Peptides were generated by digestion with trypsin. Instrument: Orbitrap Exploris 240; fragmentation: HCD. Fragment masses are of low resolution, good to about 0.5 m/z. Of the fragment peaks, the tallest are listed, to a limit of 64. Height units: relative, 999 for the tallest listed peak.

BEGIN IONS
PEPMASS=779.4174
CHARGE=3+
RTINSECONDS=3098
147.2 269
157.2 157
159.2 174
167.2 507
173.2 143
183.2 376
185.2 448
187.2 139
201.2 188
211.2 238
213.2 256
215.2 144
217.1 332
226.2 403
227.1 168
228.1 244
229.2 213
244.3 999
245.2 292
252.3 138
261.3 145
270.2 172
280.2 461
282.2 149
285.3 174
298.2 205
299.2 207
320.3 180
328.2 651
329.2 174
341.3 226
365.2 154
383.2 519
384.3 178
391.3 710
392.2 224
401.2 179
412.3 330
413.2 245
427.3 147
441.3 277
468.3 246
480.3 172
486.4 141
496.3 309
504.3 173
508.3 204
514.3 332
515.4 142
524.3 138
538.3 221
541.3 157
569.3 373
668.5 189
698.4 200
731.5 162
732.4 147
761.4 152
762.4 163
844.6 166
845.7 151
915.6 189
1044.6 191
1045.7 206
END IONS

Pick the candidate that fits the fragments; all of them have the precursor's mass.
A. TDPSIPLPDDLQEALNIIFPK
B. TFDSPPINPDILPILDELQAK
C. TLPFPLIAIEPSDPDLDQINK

Selected: A, TDPSIPLPDDLQEALNIIFPK. b and y ions matched to peaks: 12 for A, 3 for B and 6 for C.

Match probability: 0.99
Fragment annotation:
mz,ion
147.2,y1
217.1,b2
226.2,y2-H2O
244.3,y2
383.2,b4-H2O
384.3,b4-H2O 13C
391.3,y3
392.2,y3 13C
401.2,b4
486.4,y4-H2O or a5
496.3,b5-H2O
504.3,y4
514.3,b5
515.4,b5 13C
731.5,y6
844.6,y7
915.6,y8
1044.6,y9